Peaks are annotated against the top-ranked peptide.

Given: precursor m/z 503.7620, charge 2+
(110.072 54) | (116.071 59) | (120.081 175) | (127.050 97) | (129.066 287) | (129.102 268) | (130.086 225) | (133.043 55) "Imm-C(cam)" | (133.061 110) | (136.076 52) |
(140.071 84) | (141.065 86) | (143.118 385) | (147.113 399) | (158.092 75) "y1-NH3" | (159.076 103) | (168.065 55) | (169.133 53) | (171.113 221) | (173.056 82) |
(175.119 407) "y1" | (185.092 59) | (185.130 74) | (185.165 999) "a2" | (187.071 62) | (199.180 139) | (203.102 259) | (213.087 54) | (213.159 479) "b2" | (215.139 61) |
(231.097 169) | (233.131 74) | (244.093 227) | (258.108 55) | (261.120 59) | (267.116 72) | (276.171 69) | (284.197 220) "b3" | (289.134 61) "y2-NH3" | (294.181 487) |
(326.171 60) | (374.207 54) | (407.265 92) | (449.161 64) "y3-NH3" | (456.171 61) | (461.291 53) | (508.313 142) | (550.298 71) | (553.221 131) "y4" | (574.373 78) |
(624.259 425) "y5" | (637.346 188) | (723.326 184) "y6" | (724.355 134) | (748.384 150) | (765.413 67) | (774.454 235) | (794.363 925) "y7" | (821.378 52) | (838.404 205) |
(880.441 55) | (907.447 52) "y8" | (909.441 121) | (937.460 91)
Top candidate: VIAVASC(cam)MR
How sure: very strong
PTMs: carbamidomethylation on C7
Formula: C41H75N13O12S2
Error: -0.5 ppm
Share of listed intensity explained: 38%
Backbone bonds with an ion: 6 of 8
Measured neutral mass: 1005.509 Da

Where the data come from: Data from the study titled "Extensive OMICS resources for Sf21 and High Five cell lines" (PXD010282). Species in the dataset: Spodoptera frugiperda and Trichoplusia ni. Digestion: trypsin. Multiply charged fragments may be listed at their singly charged m/z, since the data were charge-deconvoluted.